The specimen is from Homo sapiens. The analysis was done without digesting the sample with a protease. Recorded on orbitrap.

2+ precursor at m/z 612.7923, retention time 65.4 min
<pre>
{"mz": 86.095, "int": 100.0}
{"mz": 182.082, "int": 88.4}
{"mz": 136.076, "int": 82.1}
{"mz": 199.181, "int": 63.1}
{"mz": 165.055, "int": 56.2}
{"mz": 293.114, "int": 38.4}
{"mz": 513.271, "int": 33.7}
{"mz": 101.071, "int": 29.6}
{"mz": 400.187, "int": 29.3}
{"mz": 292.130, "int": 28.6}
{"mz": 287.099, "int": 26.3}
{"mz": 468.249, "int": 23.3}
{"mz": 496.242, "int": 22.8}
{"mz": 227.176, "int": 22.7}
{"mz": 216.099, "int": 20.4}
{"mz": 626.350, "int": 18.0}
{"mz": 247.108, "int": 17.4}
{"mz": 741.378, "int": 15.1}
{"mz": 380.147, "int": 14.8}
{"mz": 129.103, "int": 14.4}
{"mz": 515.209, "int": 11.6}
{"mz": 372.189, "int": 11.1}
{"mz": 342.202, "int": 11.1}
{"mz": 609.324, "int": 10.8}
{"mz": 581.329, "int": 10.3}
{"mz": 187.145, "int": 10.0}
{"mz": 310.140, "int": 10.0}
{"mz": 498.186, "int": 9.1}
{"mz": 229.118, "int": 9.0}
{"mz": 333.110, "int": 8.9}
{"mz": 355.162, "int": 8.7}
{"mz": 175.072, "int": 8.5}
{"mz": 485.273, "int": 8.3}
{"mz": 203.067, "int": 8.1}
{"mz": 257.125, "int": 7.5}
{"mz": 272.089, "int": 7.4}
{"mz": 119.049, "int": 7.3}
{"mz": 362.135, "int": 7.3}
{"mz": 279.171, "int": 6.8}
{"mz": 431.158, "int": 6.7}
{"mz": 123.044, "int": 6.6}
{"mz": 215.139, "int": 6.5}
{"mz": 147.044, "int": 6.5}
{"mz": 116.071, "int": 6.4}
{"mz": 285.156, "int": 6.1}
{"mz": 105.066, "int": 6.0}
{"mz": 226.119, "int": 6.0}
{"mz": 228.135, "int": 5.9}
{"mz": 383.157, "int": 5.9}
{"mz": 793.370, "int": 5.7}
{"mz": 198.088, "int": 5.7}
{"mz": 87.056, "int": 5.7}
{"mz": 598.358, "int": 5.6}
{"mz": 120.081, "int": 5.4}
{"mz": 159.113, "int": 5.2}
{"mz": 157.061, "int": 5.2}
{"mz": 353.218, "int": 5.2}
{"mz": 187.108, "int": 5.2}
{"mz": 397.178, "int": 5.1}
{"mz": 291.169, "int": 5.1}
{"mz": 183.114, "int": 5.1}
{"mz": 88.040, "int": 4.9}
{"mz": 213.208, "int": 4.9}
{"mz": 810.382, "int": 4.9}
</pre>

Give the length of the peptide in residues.
It contains 11 residues.

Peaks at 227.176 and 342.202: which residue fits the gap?
Taking the difference yields 115.026, in agreement with aspartate (D), residue mass 115.027.

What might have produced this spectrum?
LLDGNIDSSQY (very high)

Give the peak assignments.
86.095 → imm. L/I
87.056 → imm. N
88.040 → imm. D
101.071 → imm. Q
136.076 → imm. Y
157.061 → int. SS-H2O
175.072 → int. SS
182.082 → y1
198.088 → int. SQ-H2O
199.181 → a2
203.067 → int. DS
216.099 → int. SQ
227.176 → b2
228.135 → int. NI
229.118 → int. LD
285.156 → int. GNI
287.099 → int. DGN
292.130 → y2-H2O
293.114 → y2-NH3
310.140 → y2
342.202 → b3
380.147 → y3-NH3
485.273 → a5
496.242 → b5-NH3
513.271 → b5
598.358 → a6
609.324 → b6-NH3
626.350 → b6
741.378 → b7

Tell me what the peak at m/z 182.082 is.
Assignment for m/z 182.082: y1, i.e. the last residue (Y), charge 1+.

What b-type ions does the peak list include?
b2, b3, b5, b6 and b7.

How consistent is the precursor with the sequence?
Using the theoretical m/z of 612.7908, one obtains an error of +2.5 ppm.